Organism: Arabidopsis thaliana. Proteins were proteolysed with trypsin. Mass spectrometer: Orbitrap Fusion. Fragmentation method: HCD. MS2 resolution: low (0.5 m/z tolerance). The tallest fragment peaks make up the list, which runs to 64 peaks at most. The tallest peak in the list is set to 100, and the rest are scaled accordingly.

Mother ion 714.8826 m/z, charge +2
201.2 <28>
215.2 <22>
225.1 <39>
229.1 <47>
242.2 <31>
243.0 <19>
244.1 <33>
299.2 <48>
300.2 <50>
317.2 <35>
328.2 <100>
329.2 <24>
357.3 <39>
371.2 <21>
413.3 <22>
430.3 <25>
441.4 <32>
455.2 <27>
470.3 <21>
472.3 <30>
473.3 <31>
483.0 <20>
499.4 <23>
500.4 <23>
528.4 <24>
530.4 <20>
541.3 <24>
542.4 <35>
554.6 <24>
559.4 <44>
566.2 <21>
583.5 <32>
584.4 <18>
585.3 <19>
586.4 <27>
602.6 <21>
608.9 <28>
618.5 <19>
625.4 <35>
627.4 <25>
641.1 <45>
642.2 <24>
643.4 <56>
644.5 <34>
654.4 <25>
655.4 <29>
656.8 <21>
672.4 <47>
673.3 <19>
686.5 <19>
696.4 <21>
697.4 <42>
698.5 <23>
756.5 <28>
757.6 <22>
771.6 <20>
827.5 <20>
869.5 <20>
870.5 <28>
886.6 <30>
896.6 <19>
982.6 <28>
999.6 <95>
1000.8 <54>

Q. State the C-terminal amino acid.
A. G, glycine.

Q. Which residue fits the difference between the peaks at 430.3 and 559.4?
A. The gap equals 129.1 and corresponds to glutamate (E), which has a residue mass of 129.0.

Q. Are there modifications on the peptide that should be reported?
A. Negative.

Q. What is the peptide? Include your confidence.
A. LDVLSDLNEIQLG (confidence 99%)

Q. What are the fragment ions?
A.
328.2,b3
999.6,b9
643.4,b6
1000.8,b9 M+1
300.2,a3
299.2,y3-18
229.1,b2
559.4,y5
317.2,y3
625.4,b6-18
441.4,b4
655.4,y6-18
870.5,b8
756.5,b7
201.2,a2
982.6,b9-17
430.3,y4
528.4,b5
413.3,a4 or y4-17

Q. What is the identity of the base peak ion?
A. The identity of the m/z 328.2 peak is b3: the first 3 residues (LDV), charge 1+.

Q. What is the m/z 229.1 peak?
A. m/z: 229.1 | Ion: b2 | Description: the first 2 residues (LD), charge 1+